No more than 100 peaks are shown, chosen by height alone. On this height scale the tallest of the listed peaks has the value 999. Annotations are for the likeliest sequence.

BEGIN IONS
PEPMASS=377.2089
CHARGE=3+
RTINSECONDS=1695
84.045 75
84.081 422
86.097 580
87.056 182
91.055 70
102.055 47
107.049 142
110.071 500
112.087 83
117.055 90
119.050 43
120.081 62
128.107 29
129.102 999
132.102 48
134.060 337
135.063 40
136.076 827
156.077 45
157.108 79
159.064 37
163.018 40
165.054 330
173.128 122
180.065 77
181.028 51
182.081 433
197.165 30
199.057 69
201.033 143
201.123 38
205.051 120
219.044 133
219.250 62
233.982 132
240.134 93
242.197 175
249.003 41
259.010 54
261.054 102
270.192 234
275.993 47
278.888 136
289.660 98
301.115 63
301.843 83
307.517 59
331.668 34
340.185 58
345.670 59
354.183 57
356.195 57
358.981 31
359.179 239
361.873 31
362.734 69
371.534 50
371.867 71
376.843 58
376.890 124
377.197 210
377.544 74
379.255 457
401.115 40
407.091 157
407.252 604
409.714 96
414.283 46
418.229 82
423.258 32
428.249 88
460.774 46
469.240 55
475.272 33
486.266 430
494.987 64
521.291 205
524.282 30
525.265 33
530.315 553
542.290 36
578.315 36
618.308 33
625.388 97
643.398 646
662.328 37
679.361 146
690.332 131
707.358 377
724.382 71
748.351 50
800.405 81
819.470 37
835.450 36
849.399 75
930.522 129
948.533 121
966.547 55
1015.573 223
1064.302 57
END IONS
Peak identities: 182.081 -> y1 +Y, 423.258 -> y3 +KL, 270.192 -> b2 +RI, 407.252 -> b3 +H, 521.291 -> b4 +N, 578.315 -> b5 +G, 289.660 -> b5(2+), 707.358 -> b6 +E, 354.183 -> b6(2+), 835.450 -> b7 +K, 418.229 -> b7(2+), 948.533 -> b8 +L, 690.332 -> b6-NH3, 345.670 -> b6-NH3(2+), 409.714 -> b7-NH3(2+), 930.522 -> b8-H2O, 242.197 -> a2, 379.255 -> a3, 679.361 -> a6, 371.534 -> prec-NH3(3+), 301.115 -> internal NGE, 428.249 -> internal GEKL, 84.045 -> immonium E-H2O, 84.081 -> immonium K-NH3, 86.097 -> immonium L/I, 87.056 -> immonium N, 102.055 -> immonium E, 110.071 -> immonium H, 112.087 -> immonium R-NH3, 136.076 -> immonium Y
Call: RIHNGEKLY
Confidence: very high
Calculated mass: 1128.6040 Da
Mass error: +0.8 ppm
Backbone bonds with an ion: 7 of 8
Residues the ladder does not order: R1-I2

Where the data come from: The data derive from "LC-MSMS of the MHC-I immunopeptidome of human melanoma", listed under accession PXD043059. In terms of species, the sample is from Homo sapiens. Conditions of this sample: extract: MHC class I immunoprecipitated peptides. The experiment did not involve protease digestion of the sample. Data acquired on orbitrap.